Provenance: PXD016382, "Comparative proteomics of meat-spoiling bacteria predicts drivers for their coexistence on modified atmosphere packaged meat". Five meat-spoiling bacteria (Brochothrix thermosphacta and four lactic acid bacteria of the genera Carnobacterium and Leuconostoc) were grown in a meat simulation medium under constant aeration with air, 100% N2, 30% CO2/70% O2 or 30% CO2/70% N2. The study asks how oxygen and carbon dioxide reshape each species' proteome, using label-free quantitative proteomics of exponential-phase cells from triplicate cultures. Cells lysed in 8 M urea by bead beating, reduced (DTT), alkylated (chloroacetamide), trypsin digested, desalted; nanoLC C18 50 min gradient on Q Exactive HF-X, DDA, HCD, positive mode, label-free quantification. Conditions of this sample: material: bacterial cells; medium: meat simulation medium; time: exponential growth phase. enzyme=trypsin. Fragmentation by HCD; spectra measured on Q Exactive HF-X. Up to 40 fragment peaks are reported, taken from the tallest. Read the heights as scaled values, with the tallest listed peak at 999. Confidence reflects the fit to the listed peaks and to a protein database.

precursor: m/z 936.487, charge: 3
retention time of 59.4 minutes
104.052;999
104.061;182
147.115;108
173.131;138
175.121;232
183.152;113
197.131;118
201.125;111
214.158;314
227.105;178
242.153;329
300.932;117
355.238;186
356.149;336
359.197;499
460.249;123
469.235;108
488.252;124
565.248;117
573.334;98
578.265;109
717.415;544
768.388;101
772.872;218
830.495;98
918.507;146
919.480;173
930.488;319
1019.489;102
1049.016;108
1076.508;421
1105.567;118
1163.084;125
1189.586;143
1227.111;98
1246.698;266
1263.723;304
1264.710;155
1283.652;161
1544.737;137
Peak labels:
M immonium	104.052
y3	359.197
y10	1076.508
int. PEE	356.149
b2	242.153
precursor-H2O+++	930.488
a2	214.158
b11	1263.723
b11-NH3	1246.698
y14++	772.872
b3	355.238
int. EP	227.105
y23++	1283.652
y11	1189.586
y14	1544.737
y21++	1163.084
y4	460.249
y20++	1105.567
y1	147.115
int. LPEE	469.235
y19++	1049.016
y9	1019.489
y22++	1227.111
y5	573.334
Match: QLLQDLGREPLPEEIGAEMDLTPDK, confident, 99%
Elemental formula: C121H199N31O43S
Calculated mass: 2806.4059 Da
Bonds covered: 13 of 24
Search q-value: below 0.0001
Precursor neutral mass: 2806.439 Da
Residues the ladder does not order: Q1-L2, G7-L11, P12-E14, A17-D20, P23-D24